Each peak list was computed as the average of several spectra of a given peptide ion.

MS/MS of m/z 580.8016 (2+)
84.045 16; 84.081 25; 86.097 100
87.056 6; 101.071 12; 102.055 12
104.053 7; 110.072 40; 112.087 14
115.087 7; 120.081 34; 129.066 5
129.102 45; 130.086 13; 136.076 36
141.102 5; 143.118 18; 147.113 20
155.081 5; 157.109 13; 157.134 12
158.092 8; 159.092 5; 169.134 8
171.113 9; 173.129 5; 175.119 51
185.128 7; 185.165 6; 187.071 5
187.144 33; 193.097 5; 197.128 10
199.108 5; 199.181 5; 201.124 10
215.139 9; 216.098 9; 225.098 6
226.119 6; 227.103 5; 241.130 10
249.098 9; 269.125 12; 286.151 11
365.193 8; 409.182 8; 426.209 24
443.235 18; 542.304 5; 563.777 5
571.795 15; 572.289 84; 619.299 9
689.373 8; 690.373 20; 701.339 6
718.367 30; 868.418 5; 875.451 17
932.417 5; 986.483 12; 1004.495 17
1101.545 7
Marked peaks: 175.12 = y1 +R, 443.24 = y4 +PGN, 542.30 = y5 +V, 689.37 = y6 +F, 875.45 = y7 +W, 1004.50 = y8 +E, 286.15 = b2 +RE, 619.30 = b4 +WF, 718.37 = b5 +V, 986.48 = b8 +PGN, 157.11 = y1-H2O, 158.09 = y1-NH3, 426.21 = y4-NH3, 269.13 = b2-NH3, 701.34 = b5-NH3, 690.37 = a5, 571.80 = p-H2O++, 572.29 = p-NH3++, 84.05 = imm. E-H2O, 87.06 = imm. N, 102.06 = imm. E, 112.09 = imm. R-NH3, 120.08 = imm. F, 159.09 = imm. W
Best candidate: REWFVPGNR (0.99)
Modified residues: none; Molecular formula: C53H77N17O13; Monoisotopic mass: 1159.5887 Da; Protein match: Methionyl-tRNA formyltransferase (fmt, P23882); Protein positions: 305-313

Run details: Species sampled: Escherichia coli. Precursors were fragmented using HCD.